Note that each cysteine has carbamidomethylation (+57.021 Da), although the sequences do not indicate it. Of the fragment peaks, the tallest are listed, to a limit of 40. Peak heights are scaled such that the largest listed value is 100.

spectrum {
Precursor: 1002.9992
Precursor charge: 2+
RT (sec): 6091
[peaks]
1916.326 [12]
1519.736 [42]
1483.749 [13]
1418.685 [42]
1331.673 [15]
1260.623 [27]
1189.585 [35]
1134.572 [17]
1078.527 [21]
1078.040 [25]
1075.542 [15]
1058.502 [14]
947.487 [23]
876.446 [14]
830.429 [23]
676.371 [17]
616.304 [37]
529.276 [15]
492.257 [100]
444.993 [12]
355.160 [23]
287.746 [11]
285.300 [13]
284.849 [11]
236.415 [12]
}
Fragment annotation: [(355.160, "b4-H2O"), (492.257, "y4"), (529.276, "y10-H2O²⁺"), (676.371, "y6"), (876.446, "y8"), (947.487, "y9"), (1058.502, "b11"), (1075.542, "y10"), (1189.585, "y11"), (1260.623, "y12"), (1418.685, "y14"), (1519.736, "y15")]
Peptide candidates:
1. VGDTITSAANQAAEALPGYR, secure
Share of listed intensity explained: 62%
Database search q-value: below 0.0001
Species: Bacillus atrophaeus
Order taken from the database: V1-I5, S7-A8, A13-E14, A15-L16, P17-R20

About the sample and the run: The sample analysed here came from Bacillus atrophaeus ATCC 9372. Experimental condition: strain: ATCC 9372; material: spores; extract: SDS-PAGE single band, trypsin digest. Proteins were subjected to digestion with trypsin. Instrument of acquisition: Q Exactive HF.